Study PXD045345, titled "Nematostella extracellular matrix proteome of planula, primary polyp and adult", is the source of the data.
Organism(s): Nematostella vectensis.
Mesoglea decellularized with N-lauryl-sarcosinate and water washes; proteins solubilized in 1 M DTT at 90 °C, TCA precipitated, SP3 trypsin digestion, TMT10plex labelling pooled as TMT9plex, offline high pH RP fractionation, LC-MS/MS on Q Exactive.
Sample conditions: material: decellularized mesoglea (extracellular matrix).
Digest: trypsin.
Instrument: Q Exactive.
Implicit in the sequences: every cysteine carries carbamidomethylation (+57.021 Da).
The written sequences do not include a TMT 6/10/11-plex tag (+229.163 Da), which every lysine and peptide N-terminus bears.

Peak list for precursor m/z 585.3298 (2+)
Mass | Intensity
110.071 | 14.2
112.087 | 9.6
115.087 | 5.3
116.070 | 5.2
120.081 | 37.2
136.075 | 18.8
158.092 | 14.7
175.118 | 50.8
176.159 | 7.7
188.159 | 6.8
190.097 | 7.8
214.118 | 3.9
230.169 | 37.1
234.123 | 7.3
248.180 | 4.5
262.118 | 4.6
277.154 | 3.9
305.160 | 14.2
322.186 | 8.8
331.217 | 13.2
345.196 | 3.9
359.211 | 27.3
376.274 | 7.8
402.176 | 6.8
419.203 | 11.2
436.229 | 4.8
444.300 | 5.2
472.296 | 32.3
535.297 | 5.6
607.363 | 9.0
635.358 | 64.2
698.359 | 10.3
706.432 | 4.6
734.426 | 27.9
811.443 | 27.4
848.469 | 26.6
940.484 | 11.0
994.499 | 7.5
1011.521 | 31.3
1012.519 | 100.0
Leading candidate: ELYVNFR - secure
Modified residues: only the fixed ones | Monoisotopic mass: 1168.6443 Da | Error: +0.6 ppm | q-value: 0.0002 | Taxon: Nematostella vectensis | Neutral mass: 1168.645 Da | Order not shown by the fragments: none
Ions assigned: b3 at 635.358, y1 at 175.118, immonium F at 120.081, whole tag at 230.169, b2 at 472.296, b4 at 734.426, y6 at 811.443, b1 at 359.211, b5 at 848.469, immonium Y at 136.075, y1-NH3 at 158.092, y2-NH3 at 305.160, a1 at 331.217, y3-NH3 at 419.203, y5 at 698.359, immonium R-NH3 at 112.087, a3 at 607.363, y2 at 322.186, internal NF-CO at 234.123, y4 at 535.297, a2 at 444.300, y3 at 436.229, internal NF at 262.118, a4 at 706.432, internal VN at 214.118, internal LY at 277.154